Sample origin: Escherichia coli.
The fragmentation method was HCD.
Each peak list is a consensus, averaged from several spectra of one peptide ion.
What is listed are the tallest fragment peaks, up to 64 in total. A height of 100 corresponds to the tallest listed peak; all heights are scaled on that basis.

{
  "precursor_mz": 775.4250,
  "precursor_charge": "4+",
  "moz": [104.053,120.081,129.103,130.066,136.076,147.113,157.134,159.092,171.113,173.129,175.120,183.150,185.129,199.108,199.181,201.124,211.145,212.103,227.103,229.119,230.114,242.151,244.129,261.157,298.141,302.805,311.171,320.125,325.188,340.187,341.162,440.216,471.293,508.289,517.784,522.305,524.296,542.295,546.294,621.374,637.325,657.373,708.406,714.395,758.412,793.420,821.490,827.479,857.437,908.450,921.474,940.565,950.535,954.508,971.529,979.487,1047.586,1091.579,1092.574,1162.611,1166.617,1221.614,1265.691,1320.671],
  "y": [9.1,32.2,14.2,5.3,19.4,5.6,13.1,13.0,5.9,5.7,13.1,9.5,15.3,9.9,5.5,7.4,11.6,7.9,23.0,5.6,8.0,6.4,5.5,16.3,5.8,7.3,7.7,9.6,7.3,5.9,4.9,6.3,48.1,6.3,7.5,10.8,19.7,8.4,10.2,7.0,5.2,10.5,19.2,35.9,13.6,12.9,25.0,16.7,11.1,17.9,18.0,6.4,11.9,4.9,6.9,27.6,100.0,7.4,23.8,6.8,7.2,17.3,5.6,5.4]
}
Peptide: IAATN[+0.9840]AISDIFAMGGKPIMAIAILGWPINK
Estimated probability: 90%
Theoretical neutral mass: 3097.6708 Da
Share of listed intensity explained: 33%
Bond coverage: 8 of 29
Residues whose order the peaks leave open: I1-A2, A3-A22, P27-I28
Marked peaks: {"y(4)": 471.293, "y(6)": 714.395, "Imm-F": 120.081, "b(20)-NH3++": 979.487, "y(7)": 827.479, "y(2)": 261.157, "b(2)": 185.129, "y(1)-H2O": 129.103, "a(2)": 157.134, "Imm-W": 159.092, "y(5)": 657.373, "Imm-M": 104.053, "PIN internal": 325.188, "y(8)": 940.565, "y(1)": 147.113, "y(2)-NH3": 244.129, "GWP internal": 341.162}